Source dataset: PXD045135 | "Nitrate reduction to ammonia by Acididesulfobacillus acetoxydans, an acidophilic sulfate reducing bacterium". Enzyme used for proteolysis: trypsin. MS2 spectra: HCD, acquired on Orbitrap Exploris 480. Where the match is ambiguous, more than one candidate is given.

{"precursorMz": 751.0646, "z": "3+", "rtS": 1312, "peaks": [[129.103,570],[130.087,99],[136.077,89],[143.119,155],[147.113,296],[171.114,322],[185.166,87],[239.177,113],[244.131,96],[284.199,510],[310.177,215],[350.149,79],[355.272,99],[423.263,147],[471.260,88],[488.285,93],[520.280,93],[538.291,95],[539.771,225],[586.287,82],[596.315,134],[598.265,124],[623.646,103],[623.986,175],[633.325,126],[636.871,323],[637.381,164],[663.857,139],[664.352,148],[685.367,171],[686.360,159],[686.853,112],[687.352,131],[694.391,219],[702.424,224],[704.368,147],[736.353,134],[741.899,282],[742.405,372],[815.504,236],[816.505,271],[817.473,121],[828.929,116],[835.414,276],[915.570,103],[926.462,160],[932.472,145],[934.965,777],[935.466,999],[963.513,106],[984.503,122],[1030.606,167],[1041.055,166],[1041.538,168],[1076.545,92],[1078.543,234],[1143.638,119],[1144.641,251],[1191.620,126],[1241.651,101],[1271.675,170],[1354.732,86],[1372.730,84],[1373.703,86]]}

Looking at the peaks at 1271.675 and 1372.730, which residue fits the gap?
The separation is 101.055, consistent with threonine (T) at residue mass 101.048.

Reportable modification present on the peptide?
No reportable modification.

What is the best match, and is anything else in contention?
VALVPDHFTPNKDIASAEQAK, 99%

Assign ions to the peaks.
[(935.47, "y17^2 13C"), (934.97, "y17^2"), (129.10, "y1-H2O"), (284.20, "b3"), (171.11, "b2"), (147.11, "y1"), (1271.68, "y12"), (1041.06, "y19^2"), (926.46, "y17-NH3^2"), (686.36, "y7-H2O"), (143.12, "a2"), (704.37, "y7"), (932.47, "y9"), (596.32, "b11^2"), (687.35, "y13^2 13C"), (1191.62, "b11"), (633.33, "y6"), (598.27, "int PDHFT"), (984.50, "y18^2"), (828.93, "y15^2"), (686.85, "y13^2"), (130.09, "y1-NH3"), (1076.55, "y20^2"), (471.26, "int NKDI"), (1372.73, "y13"), (350.15, "int PDH")]
Likely also present: MRDSFVVKDLYK [z=2] - y2 310.18, y3 423.26, y4 538.29, b6 736.35, b7 835.41, b8 963.51, b9 1078.54